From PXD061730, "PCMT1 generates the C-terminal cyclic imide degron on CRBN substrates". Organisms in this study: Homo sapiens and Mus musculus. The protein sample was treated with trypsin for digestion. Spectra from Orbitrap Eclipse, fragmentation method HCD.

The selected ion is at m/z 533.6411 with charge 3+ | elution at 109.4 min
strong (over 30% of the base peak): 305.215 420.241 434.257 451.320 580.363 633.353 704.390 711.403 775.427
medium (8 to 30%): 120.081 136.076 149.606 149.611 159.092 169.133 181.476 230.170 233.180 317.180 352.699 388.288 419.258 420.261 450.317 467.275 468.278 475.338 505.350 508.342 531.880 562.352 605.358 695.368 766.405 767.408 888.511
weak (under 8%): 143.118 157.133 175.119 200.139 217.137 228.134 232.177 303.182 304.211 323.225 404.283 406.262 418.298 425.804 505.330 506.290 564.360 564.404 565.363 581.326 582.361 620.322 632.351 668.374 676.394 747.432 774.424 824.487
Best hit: [+304.2071]-DNVAALMEK[+304.2071]
Probability: 0.99
Other contenders: none
Chemical formula: C57[13C]14H121N13[15N]4O21S; Precursor error: +1.2 ppm; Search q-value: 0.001; Protein match: Serine/threonine-protein kinase VRK1 (Vrk1, Q80X41); Position in protein: 280-288; Protein's organism: Mus musculus
Marked peaks:
- cleaved tag, 305.215
- b1, 420.241
- y1, 451.320
- a2, 506.290
- y2-H2O, 562.352
- y2, 580.363
- a3, 605.358
- b3, 633.353
- a4, 676.394
- b4, 704.390
- y3, 711.403
- a5, 747.432
- b5, 775.427
- y4, 824.487
- b6, 888.511